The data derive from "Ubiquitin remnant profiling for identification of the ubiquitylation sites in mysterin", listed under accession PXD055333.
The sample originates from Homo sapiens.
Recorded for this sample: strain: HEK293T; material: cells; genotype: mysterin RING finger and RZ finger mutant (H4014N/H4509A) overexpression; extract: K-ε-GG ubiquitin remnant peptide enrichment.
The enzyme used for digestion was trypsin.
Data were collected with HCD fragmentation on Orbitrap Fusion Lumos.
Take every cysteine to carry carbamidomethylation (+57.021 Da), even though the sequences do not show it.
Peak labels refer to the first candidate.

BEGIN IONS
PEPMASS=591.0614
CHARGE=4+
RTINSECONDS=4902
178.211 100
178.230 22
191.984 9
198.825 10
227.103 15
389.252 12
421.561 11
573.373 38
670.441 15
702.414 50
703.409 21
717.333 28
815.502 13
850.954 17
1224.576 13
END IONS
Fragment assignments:
- y3, 389.25
- y5, 573.37
- y6, 702.41
- b13²⁺, 717.33
- y7, 815.50
Sequence: SAK[GG]HGSGAFYSPELLEALTLR - probable
Modified residues: a diglycine remnant of ubiquitin on K3 | Molecular formula: C105H165N29O33 | Precursor mass error: +1.7 ppm | Share of listed intensity explained: 38% | Bonds covered: 5 of 20 | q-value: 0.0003